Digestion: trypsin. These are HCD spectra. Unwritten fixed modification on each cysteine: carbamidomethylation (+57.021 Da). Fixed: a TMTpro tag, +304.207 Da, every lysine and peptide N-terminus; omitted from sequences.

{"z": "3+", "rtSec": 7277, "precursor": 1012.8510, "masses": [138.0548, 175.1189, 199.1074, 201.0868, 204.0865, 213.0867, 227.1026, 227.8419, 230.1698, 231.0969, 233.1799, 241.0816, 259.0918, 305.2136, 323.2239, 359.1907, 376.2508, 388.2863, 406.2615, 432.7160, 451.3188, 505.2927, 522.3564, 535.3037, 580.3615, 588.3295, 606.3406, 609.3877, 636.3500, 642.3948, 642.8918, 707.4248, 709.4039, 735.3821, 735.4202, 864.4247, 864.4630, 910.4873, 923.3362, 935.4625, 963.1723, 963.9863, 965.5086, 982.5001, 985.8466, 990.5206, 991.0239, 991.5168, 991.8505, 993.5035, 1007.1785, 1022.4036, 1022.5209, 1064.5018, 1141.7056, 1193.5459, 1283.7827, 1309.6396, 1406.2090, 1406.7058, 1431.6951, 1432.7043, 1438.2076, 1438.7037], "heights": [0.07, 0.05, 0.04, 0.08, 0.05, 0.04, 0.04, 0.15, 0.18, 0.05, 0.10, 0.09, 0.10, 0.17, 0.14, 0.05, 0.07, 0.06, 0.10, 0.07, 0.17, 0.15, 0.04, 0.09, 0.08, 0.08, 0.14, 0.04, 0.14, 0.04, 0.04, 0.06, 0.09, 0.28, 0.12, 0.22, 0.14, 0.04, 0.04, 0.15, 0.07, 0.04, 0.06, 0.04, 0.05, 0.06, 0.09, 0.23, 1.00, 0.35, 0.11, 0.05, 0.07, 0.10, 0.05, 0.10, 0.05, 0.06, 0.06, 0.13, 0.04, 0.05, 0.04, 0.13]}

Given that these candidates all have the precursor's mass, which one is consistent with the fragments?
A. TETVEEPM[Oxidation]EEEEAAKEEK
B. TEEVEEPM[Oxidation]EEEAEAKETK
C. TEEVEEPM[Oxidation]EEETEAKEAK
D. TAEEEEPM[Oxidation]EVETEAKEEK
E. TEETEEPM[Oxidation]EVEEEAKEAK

Pick A, TETVEEPM[Oxidation]EEEEAAKEEK. Compare the matched b and y ions: 13 for A, 3 for B, 6 for C, 8 for D and 6 for E.

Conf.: near certain
Ion assignments: {"b6": 993.5035, "precursor-CH4SO³⁺": 991.5168, "cleaved tag": 305.2136, "y1": 451.3188, "b3": 636.3500, "b5": 864.4630, "b4": 735.4202, "precursor-NH3³⁺": 1007.1785, "b1": 406.2615, "b2": 535.3037, "y12-CH4SO²⁺ 13C": 991.0239, "y3": 709.4039, "y2": 580.3615, "y12²⁺": 1022.5209, "a4": 707.4248, "a6": 965.5086, "y12-CH4SO²⁺": 990.5206, "y6": 1283.7827, "y4": 1141.7056, "y6²⁺ 13C": 642.8918, "y6²⁺": 642.3948}